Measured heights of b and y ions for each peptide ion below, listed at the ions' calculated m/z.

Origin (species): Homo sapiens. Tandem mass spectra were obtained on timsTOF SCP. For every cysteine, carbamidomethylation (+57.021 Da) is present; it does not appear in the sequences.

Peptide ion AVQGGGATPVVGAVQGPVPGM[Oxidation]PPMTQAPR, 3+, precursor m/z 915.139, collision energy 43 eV
299.171 78 b3
356.193 73 b4
413.214 57 b5
449.234 85 y8^2+
470.236 62 b6
522.752 75 y9^2+
541.273 100 b7
572.315 45 y5
599.789 60 y11^2+
642.321 42 b8
697.850 66 y13^2+
703.356 17 y6
726.360 74 y14^2+
800.408 47 y7
897.461 53 y8
937.510 49 b11
994.532 36 b12
1051.548 45 y21^2+
1065.569 40 b13
1198.571 59 y11
1292.696 53 b15
1349.717 46 b16

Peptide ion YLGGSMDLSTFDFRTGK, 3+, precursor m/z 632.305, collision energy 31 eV
305.182 39 y3
461.283 38 y4
486.251 47 y8^2+
529.767 48 y9^2+
608.352 100 y5
643.822 28 y11^2+
723.378 36 y6
752.859 39 y13^2+
809.880 60 y15^2+
866.422 42 y16^2+
870.447 35 y7
971.495 17 y8
1058.526 20 y9
1171.611 32 y10

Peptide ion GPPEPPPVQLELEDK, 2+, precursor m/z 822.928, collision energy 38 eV
381.177 95 b4
478.230 50 b5
504.266 100 y4
633.309 11 y5
874.452 36 y7

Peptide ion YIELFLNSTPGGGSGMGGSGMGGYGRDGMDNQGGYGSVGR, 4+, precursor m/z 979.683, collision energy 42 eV
277.155 80 b2
406.197 53 b3
475.262 83 y5
519.281 61 b4
638.326 76 y6
666.350 88 b5
752.369 94 y8
779.434 40 b6
893.477 68 b7
980.509 74 b8
1017.431 100 y20^2+
1045.942 92 y21^2+
1117.969 77 y23^2+
1146.479 50 y24^2+
1240.510 77 y26^2+
1297.559 60 y13